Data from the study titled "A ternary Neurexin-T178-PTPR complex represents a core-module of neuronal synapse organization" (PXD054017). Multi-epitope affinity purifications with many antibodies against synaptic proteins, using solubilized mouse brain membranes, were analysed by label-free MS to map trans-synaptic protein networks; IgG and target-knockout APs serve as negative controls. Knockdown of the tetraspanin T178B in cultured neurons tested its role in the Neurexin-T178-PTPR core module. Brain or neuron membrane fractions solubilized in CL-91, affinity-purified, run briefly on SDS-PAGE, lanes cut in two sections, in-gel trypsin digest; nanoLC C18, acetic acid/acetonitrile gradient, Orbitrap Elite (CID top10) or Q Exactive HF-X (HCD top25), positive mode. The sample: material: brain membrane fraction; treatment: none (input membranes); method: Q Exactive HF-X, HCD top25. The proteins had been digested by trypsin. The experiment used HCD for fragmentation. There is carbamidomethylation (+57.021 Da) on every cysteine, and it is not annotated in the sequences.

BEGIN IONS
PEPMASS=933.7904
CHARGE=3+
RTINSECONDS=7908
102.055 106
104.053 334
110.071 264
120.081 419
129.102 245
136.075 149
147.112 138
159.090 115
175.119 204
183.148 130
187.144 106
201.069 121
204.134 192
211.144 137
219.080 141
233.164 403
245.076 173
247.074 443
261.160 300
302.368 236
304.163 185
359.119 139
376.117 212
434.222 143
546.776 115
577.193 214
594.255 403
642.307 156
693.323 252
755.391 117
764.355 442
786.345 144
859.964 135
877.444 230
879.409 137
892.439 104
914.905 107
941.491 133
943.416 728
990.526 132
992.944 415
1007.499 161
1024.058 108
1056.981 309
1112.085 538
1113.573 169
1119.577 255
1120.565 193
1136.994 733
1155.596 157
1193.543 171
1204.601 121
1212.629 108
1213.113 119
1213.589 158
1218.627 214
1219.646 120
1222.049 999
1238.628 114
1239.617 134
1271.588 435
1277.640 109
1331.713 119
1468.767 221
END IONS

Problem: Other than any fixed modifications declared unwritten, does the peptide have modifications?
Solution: No modification to report.

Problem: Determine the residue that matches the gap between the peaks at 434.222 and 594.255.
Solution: The gap is 160.033, which matches cysteine (C) with carbamidomethylation, residue mass 160.031.

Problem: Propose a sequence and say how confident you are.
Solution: MDENSPLMYHIHLVELLAVCTEGK - 99%

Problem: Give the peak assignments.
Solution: y19++ 1112.09; b2 247.07; y7 764.36; y5 594.26; Imm-M 104.05; Imm-H 110.07; y10 1119.58; y6 693.32; y1-H2O 129.10; y8 877.44; y13 1468.77; y11 1218.63; b5 577.19; b3 376.12; y10 M+1 1120.57; y2 204.13; y20++ 1155.60; int. PLMYH 642.31; Imm-Y 136.08; y4 434.22; a2 219.08; int. DEN 359.12; y1 147.11; y15++ 859.96; y16++ 941.49; y9 990.53; y11 M+1 1219.65; y21++ M+1 1213.11; y12 1331.71; int. PLMYHI 755.39; y21++ 1212.63; Imm-E 102.06